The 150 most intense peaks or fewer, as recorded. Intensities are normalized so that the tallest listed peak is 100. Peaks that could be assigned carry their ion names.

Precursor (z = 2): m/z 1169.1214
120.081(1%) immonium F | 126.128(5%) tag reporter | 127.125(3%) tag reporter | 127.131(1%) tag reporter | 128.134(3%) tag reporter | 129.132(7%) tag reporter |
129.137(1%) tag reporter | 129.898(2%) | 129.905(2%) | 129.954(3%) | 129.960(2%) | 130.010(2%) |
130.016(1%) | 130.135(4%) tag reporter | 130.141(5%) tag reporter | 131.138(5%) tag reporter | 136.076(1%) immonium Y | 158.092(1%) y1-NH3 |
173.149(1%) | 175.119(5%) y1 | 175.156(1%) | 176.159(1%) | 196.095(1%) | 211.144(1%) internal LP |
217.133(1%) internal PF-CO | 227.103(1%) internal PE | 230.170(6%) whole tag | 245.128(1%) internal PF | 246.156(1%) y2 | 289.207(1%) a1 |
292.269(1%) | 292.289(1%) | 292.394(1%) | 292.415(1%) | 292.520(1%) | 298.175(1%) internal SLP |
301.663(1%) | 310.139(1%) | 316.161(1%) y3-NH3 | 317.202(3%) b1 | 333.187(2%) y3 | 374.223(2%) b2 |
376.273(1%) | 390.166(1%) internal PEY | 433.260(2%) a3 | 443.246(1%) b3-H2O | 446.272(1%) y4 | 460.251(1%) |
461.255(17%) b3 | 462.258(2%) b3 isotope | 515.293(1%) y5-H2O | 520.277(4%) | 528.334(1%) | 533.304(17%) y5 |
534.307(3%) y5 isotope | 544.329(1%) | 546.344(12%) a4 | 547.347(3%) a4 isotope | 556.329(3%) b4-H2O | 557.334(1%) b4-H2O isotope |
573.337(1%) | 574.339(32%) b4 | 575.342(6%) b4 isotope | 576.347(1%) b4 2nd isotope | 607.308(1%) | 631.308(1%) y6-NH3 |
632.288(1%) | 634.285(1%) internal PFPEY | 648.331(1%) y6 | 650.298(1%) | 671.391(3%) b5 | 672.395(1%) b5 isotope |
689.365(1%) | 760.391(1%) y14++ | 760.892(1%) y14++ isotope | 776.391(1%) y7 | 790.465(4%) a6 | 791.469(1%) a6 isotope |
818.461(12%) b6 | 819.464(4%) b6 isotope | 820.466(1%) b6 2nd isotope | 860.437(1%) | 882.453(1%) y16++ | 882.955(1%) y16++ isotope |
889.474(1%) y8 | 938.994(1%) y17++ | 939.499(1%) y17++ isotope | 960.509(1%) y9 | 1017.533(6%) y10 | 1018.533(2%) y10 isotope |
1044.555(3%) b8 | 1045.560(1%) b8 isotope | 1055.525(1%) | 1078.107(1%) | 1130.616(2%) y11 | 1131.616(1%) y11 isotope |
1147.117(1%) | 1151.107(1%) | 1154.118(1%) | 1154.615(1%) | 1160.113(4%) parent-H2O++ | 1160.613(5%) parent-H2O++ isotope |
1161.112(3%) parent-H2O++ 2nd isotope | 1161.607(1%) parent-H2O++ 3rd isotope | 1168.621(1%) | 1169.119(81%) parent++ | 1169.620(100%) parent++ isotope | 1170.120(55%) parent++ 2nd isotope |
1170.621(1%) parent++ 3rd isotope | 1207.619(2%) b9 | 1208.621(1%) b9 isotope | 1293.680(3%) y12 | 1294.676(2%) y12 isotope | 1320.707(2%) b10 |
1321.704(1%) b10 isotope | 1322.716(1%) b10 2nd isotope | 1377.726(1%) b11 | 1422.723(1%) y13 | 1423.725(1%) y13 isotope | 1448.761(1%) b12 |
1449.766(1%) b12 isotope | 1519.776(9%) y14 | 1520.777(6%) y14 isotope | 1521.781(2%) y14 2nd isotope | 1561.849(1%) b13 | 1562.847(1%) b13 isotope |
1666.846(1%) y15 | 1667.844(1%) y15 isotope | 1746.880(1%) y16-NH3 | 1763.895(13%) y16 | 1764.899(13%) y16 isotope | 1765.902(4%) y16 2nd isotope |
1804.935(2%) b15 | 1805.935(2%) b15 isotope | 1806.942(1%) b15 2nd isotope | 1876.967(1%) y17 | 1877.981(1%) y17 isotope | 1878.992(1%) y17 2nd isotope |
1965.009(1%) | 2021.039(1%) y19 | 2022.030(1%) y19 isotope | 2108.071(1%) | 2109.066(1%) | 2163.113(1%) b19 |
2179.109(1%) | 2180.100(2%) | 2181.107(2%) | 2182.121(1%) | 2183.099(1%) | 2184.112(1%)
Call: [+229.1629]-SGSLPFPEYIGALQDSLSAR [99%]
Elemental formula: C102[13C]4H166N25[15N]O33
Theoretical neutral mass: 2336.2215 Da
Precursor mass error: +2.9 ppm
Intensity explained: 92%
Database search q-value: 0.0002

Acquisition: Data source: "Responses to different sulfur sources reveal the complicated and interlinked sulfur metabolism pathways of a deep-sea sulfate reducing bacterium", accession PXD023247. Material from Oceanidesulfovibrio marinus was analysed. Experimental condition: run type: fraction series; strain: CS1; material: cells. Enzymatic digestion was performed using trypsin. Acquisition details: instrument Q Exactive Plus, fragmentation HCD.